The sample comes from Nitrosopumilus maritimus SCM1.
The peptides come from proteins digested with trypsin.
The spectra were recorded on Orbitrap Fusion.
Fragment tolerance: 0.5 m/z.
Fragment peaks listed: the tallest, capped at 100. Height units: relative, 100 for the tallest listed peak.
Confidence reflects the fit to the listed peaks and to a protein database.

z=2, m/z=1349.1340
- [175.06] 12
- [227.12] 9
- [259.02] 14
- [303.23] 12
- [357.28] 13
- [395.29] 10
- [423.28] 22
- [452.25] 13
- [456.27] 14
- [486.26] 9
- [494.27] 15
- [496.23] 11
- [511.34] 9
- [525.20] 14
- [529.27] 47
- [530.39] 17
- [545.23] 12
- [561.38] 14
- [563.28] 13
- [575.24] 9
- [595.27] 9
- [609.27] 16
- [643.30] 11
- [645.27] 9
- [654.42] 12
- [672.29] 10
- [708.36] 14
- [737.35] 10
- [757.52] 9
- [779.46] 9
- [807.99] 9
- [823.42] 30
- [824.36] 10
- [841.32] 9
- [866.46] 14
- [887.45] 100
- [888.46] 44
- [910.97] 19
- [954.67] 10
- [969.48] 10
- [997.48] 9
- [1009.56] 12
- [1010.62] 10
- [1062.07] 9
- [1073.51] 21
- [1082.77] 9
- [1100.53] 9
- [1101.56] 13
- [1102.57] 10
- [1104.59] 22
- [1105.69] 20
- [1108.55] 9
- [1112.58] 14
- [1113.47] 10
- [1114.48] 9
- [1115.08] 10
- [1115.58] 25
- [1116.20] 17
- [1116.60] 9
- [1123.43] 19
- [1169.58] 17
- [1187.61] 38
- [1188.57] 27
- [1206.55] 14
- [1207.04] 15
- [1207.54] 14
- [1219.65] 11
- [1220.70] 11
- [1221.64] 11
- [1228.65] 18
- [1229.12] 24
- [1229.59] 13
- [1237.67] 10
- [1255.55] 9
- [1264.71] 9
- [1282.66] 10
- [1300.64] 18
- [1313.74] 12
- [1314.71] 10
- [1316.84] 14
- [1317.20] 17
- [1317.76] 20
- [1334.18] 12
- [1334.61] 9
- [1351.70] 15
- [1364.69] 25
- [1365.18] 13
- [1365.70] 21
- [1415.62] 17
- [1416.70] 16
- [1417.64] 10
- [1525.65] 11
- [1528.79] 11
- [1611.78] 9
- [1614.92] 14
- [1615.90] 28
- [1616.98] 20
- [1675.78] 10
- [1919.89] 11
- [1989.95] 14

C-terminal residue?
Residue: arginine (R).

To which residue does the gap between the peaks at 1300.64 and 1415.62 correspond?
The spacing of 114.98 matches aspartate (D), whose residue mass is 115.03.

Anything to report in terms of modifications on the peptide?
Yes. What should be reported: oxidation on M19.

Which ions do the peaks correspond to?
887.45 (y7), 529.27 (y4), 888.46 (y7 isotope), 1187.61 (y10), 1188.57 (y10 isotope), 1073.51 (y9), 1300.64 (y11), 1169.58 (b11), 1415.62 (y12), 530.39 (y4 isotope), 1416.70 (y12 isotope), 1206.55 (y21²⁺), 708.36 (b7), 1989.95 (y17), 866.46 (a9), 175.06 (y1), 303.23 (y2), 643.30 (y5), 1528.79 (y13), 1675.78 (y14), 1282.66 (b12 or y11-H2O), 511.34 (y4-H2O), 779.46 (b8), 1264.71 (b12-H2O), 1100.53 (y19²⁺), 595.27 (b6)

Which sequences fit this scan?
DGLPDPIADQFIDINGEPM[+15.9949]NPEQR
Est. probability: 0.99

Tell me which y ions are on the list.
y1, y2, y4, y5, y7, y9, y10, y11, y12, y13, y14, y17, y19 and y21.